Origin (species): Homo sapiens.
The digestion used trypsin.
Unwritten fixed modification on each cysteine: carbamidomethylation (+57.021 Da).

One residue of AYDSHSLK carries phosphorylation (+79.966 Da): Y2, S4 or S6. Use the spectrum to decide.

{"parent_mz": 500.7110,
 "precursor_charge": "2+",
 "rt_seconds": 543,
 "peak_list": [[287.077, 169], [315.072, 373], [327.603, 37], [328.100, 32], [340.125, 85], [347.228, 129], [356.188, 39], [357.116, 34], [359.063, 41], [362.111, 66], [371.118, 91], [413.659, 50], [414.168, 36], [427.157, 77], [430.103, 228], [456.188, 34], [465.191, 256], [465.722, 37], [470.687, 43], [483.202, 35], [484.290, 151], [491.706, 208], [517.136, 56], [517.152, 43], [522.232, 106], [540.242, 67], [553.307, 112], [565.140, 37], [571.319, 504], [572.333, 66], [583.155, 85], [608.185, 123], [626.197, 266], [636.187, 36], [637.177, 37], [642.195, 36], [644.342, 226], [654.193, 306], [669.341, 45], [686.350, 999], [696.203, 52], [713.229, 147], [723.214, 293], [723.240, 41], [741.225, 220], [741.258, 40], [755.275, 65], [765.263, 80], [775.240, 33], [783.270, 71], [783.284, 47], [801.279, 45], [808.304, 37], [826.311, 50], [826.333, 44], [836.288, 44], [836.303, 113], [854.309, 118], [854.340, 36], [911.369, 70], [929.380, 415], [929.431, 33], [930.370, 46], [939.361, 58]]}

The ion evidence from b2 at 315.072, y5 at 571.319 and y6 at 686.350 matches a modified Y2 and not a modification on S4. Putting the modification on Y2 matches b2 at 315.072, y5 at 571.319 and y6 at 686.350; putting it on S6 does not. Result: site Y2, AY(ph)DSHSLK.

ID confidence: 0.99
Explained peaks: 347.228 is y3; 484.290 is y4; 571.319 is y5; 686.350 is y6; 929.380 is y7; 465.191 is y7^2+; 315.072 is b2; 430.103 is b3; 517.136 is b4; 654.193 is b5; 327.603 is b5^2+; 741.225 is b6; 371.118 is b6^2+; 854.309 is b7; 553.307 is y5-H2O; 911.369 is y7-H2O; 456.188 is y7-H2O^2+; 636.187 is b5-H2O; 723.214 is b6-H2O; 362.111 is b6-H2O^2+; 836.303 is b7-H2O; 287.077 is a2; 626.197 is a5; 713.229 is a6; 826.311 is a7; 491.706 is precursor-H2O^2+; 340.125 is int DSH; 359.063 is int Y(ph)D; 427.157 is int DSHS; 583.155 is int Y(ph)DSH